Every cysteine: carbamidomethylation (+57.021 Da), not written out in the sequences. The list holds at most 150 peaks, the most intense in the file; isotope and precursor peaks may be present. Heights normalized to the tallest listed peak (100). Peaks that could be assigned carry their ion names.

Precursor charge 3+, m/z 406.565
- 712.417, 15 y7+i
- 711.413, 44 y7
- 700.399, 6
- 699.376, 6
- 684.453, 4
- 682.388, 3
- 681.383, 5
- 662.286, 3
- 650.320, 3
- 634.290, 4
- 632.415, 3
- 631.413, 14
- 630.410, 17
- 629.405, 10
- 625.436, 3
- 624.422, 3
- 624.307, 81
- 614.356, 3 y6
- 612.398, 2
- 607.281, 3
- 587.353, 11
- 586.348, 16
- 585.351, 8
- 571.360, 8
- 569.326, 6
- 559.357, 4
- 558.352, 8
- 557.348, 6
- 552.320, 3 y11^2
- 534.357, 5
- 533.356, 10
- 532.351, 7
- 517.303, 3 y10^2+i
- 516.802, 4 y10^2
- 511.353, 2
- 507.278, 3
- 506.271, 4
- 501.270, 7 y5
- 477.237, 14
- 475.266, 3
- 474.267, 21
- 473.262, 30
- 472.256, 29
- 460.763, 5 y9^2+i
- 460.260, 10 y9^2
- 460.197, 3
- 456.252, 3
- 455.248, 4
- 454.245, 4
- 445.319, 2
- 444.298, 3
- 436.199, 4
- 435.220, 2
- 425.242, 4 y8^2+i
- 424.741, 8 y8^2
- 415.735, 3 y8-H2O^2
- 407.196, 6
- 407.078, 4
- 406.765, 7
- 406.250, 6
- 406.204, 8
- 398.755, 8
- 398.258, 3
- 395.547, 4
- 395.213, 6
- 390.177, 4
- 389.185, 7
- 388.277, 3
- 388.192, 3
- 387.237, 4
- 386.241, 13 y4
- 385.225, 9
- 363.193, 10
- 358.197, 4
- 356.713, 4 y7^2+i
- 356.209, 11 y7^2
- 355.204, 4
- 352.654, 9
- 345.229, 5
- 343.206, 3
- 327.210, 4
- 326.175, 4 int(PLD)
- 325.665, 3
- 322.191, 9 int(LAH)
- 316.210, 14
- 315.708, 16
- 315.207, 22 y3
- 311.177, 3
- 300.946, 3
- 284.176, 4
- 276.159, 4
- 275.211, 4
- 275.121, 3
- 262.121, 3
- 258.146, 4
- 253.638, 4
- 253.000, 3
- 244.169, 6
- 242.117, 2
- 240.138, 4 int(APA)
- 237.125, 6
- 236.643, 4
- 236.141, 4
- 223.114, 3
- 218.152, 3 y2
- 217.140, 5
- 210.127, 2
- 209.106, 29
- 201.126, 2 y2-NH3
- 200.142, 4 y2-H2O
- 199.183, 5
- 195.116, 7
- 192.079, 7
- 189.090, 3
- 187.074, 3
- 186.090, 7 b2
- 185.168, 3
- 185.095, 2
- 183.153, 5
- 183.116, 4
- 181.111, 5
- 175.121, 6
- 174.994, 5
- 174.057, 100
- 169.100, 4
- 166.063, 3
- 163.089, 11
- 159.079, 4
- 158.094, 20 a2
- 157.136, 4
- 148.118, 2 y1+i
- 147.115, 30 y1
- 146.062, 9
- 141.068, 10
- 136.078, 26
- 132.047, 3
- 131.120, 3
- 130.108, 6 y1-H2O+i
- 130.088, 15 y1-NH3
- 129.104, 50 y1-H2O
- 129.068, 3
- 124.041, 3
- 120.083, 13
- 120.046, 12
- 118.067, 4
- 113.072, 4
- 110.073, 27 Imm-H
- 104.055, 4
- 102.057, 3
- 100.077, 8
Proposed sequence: NALAHPLDAPAK
Chance of being right: 0.99
Alternative assignments: none close
Chemical formula: C54H88N16O16; Monoisotopic mass: 1216.6564 Da; Explained intensity: 27%; Bonds covered: 11 of 11; Protein: GntR family transcriptional regulator (RAK27_00780, A0AAW9JU21); Species: Carnobacterium maltaromaticum; Observed mass: 1216.673 Da; Order not shown by the fragments: none

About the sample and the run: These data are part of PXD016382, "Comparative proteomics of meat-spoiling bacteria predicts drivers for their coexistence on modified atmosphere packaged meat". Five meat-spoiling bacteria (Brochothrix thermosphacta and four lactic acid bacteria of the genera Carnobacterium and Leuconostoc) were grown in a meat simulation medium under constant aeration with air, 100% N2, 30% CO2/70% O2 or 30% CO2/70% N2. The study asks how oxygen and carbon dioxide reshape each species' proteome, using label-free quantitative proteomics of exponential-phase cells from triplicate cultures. Conditions of this sample: material: bacterial cells; medium: meat simulation medium; time: exponential growth phase. For digestion, trypsin was used. MS/MS on Q Exactive HF-X, fragmentation by HCD.